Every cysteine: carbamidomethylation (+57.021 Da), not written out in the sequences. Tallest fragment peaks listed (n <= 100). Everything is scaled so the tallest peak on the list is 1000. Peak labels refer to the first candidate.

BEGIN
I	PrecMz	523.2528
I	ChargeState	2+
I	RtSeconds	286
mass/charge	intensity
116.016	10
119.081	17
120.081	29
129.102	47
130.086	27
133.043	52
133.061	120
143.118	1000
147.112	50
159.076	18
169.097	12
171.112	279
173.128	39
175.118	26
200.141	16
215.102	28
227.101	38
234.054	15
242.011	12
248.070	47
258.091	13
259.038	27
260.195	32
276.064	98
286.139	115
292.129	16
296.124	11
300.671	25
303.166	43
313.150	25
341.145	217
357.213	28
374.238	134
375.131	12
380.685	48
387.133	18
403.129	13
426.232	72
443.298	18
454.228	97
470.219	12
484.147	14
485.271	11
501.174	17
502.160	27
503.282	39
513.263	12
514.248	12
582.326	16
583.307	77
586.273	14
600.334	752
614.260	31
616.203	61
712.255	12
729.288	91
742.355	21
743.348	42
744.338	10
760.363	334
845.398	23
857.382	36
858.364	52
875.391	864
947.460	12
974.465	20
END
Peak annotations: 147.112 -> y1 +K | 260.195 -> y2 +I | 374.238 -> y3 +N | 503.282 -> y4 +E | 600.334 -> y5 +P | 300.671 -> y5^2+ | 760.363 -> y6 +C | 380.685 -> y6^2+ | 875.391 -> y7 +D | 974.465 -> y8 +V | 171.112 -> b2 +AV | 286.139 -> b3 +D | 129.102 -> y1-H2O | 130.086 -> y1-NH3 | 357.213 -> y3-NH3 | 485.271 -> y4-H2O | 582.326 -> y5-H2O | 583.307 -> y5-NH3 | 742.355 -> y6-H2O | 857.382 -> y7-H2O | 858.364 -> y7-NH3 | 143.118 -> a2 | 514.248 -> precursor-H2O^2+ | 215.102 -> VD internal | 227.101 -> PE internal | 248.070 -> DC-CO internal | 258.091 -> CP internal | 276.064 -> DC internal | 341.145 -> PEN internal | 375.131 -> VDC internal | 387.133 -> CPE internal | 454.228 -> PENI internal | 501.174 -> CPEN internal | 502.160 -> DCPE internal | 133.043 -> Imm-C(cam)
Potential peptides:
#1 AVDCPENIK (almost certain, 99%)
Modifications: only the fixed ones
Monoisotopic mass: 1044.4910 Da
Share of listed intensity explained: 84%
Backbone bonds with an ion: 8 of 8
Measured neutral mass: 1044.491 Da
Order not shown by the fragments: none

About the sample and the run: The protease here was trypsin. Mass spectrometer used: Orbitrap Fusion Lumos.